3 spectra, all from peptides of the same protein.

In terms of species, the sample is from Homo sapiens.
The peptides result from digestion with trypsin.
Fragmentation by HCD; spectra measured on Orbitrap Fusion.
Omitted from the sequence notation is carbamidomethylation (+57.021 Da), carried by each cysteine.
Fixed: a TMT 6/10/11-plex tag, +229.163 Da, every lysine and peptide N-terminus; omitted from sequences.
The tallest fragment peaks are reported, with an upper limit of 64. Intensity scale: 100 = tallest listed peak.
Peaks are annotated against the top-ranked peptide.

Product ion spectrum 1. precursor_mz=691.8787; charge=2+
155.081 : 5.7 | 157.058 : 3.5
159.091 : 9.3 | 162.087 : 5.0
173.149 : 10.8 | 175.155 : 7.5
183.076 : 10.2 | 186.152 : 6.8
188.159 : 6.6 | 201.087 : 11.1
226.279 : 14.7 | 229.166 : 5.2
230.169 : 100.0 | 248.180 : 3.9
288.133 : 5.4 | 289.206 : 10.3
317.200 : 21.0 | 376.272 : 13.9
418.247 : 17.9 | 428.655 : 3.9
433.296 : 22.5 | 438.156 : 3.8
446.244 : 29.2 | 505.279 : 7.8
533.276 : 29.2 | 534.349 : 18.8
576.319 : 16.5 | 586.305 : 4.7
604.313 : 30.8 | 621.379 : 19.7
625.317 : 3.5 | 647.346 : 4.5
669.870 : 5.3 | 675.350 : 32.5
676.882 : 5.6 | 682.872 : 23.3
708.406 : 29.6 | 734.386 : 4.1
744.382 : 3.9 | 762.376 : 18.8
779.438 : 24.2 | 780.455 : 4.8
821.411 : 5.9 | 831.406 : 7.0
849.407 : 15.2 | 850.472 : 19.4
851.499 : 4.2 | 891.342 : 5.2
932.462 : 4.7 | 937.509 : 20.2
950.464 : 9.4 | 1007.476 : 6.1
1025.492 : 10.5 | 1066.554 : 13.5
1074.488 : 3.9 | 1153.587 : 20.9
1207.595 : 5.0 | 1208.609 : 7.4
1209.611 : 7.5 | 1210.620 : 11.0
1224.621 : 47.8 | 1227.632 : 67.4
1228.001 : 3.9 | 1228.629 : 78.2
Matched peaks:
ion	m/z
whole tag	230.17
a1	289.21
b1	317.20
y1	376.27
a2	418.25
y2	433.30
b2	446.24
a3	505.28
b3	533.28
y3	534.35
a4	576.32
b4-H2O	586.31
b4	604.31
y4	621.38
b5	675.35
prec-H2O(2+)	682.87
y5	708.41
a6	734.39
b6-H2O	744.38
b6	762.38
y6	779.44
b7-H2O	831.41
b7	849.41
y7	850.47
b8-H2O	932.46
y8	937.51
b8	950.46
b9	1007.48
y9	1066.55
Candidates:
  SESAASSTGK, probability 0.99

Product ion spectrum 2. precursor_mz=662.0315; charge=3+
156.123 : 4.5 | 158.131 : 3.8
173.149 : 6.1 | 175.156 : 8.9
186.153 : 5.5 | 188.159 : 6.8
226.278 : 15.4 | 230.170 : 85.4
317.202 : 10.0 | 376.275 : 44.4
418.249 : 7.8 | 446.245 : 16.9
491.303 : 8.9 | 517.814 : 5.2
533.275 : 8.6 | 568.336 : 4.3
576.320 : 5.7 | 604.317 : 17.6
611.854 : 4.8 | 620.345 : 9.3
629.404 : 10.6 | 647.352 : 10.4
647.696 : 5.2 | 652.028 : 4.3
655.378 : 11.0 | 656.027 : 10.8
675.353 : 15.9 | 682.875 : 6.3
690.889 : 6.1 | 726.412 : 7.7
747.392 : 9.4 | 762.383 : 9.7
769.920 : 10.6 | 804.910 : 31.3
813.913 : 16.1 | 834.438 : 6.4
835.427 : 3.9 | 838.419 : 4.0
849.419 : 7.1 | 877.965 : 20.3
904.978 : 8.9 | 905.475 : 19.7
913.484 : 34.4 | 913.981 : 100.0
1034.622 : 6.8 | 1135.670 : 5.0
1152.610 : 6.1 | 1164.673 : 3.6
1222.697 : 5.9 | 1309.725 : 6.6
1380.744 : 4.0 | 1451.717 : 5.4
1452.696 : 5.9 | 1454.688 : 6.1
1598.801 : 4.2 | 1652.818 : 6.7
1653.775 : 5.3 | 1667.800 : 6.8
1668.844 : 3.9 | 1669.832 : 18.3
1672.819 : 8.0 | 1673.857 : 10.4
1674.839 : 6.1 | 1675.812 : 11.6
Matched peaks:
ion	m/z
whole tag	230.17
b1	317.20
y1	376.28
a2	418.25
b2	446.25
y2	491.30
y5(2+)	517.81
b3	533.28
y6(2+)	568.34
a4	576.32
b4	604.32
y7(2+)	611.85
y3	620.35
a5	647.35
y8(2+)	655.38
prec-H2O(3+)	656.03
b5	675.35
b10(2+)	682.88
y9(2+)	690.89
y10(2+)	726.41
b11(2+)	747.39
b6	762.38
y11(2+)	769.92
b12(2+)	804.91
y12(2+)	834.44
b7	849.42
y5	1034.62
y6	1135.67
y7	1222.70
y8	1309.73
Candidates:
  SESAASSTGKEDK, probability 0.99

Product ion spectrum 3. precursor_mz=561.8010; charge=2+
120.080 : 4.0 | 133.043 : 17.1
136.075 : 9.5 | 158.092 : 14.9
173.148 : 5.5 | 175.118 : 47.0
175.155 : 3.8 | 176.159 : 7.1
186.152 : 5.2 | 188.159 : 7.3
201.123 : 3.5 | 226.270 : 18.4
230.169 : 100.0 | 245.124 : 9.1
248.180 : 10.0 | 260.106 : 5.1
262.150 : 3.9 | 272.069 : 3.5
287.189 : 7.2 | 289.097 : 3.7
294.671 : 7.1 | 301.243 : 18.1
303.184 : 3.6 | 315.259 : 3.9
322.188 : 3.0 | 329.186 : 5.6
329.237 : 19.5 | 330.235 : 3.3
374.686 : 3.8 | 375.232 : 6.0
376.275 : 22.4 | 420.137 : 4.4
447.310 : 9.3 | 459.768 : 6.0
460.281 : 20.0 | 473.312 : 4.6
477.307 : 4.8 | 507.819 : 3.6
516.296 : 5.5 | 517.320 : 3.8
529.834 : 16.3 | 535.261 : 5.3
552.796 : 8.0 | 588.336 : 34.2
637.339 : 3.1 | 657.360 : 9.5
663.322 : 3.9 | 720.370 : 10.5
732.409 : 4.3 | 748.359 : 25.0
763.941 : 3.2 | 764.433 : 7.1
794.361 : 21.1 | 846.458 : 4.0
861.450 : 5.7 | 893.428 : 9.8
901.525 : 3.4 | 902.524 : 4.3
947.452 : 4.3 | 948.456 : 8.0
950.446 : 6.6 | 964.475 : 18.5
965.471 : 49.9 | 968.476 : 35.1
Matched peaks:
ion	m/z
imm C(cam)	133.04
y1-NH3	158.09
y1	175.12
whole tag	230.17
y2-NH3	245.12
y2	262.15
a1	301.24
b1	329.24
y3	375.23
int(MQC)	420.14
b2	460.28
y4	535.26
prec-H2O(2+)	552.80
b3	588.34
y5	663.32
a4	720.37
b4	748.36
y6	794.36
b5	861.45
Candidates:
  VMQCLSR, probability 0.99

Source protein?
Telomeric repeat-binding factor 2 (TERF2, Q15554).

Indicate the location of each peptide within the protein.
VMQCLSR (145-151), SESAASSTGK (288-297), SESAASSTGKEDK (288-300).

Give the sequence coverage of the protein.
The protein has 542 residues and they cover 20 of them (4%).